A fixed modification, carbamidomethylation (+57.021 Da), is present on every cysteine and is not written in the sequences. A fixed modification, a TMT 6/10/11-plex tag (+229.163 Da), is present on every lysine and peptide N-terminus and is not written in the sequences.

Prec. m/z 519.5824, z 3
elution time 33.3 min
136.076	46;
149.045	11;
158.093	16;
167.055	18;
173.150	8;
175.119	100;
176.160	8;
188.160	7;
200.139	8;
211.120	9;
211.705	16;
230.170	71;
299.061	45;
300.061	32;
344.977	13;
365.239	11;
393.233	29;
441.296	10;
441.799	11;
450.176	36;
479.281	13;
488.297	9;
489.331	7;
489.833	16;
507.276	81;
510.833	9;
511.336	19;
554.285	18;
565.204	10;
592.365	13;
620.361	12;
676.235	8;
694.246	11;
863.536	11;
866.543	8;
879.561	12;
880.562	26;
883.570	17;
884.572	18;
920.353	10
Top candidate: YNISREDCDR (0.99)
Modified residues: only the fixed ones
Molecular formula: C60[13C]4H102N19[15N]O23S
Mass error: +0.1 ppm
Share of listed intensity explained: 58%
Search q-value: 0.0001
Order not fixed by the main ion series: S4-R5, C8-D9
Fragment annotation:
136.076,imm. Y
158.093,y1-NH3
175.119,y1
230.170,tag ion
365.239,a1
393.233,b1
450.176,y3
479.281,a2
507.276,b2
554.285,b7 2+
565.204,y4
592.365,a3
620.361,b3
676.235,y5-H2O
694.246,y5
920.353,y7-NH3

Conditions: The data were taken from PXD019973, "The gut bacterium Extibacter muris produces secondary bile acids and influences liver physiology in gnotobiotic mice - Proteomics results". The sample derives from Mus musculus. Mice were colonized from birth with the minimal microbiota Oligo-MM with or without Extibacter muris and fed a low-fat or high-fat diet for eight weeks. Liver proteomes were measured by TMT-labelled untargeted proteomics to assess the effect of E. muris colonization. The proteins had been digested by trypsin. Measured on Q Exactive HF.